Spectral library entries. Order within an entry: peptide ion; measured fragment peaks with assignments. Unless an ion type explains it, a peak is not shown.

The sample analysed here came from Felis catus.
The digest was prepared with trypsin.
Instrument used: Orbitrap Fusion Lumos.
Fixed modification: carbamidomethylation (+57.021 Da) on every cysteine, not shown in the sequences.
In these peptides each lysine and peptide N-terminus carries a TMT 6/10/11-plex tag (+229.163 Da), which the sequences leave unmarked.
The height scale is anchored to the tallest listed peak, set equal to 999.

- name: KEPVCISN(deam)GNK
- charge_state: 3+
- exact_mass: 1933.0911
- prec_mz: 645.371
Product m/z, rel. int., annotation
230.169, 551, whole tag
294.216, 82, b1(2+)
357.158, 39, int. PVC
358.738, 464, b2(2+)
375.200, 64, y5(2+)
376.274, 225, y1
407.264, 207, b3(2+)
456.798, 431, b4(2+)
490.317, 97, y2
536.813, 930, b5(2+)
547.338, 999, y3
559.430, 40, a1
587.427, 103, b1
593.355, 282, b6(2+)
636.870, 242, b7(2+)
639.364, 203, precursor-H2O(3+)
662.364, 472, y4
685.378, 71, b8-H2O(2+)
688.473, 66, a2
694.384, 607, b8(2+)
716.469, 182, b2
722.894, 51, b9(2+)
731.388, 46, y5-H2O
749.396, 790, y5
844.467, 47, y6-H2O
862.479, 201, y6
884.594, 113, a4
912.590, 98, b4
1022.509, 240, y7
1044.628, 44, a5
1072.620, 89, b5
1185.696, 63, b6
1218.629, 155, y9
Posterior probability: 0.99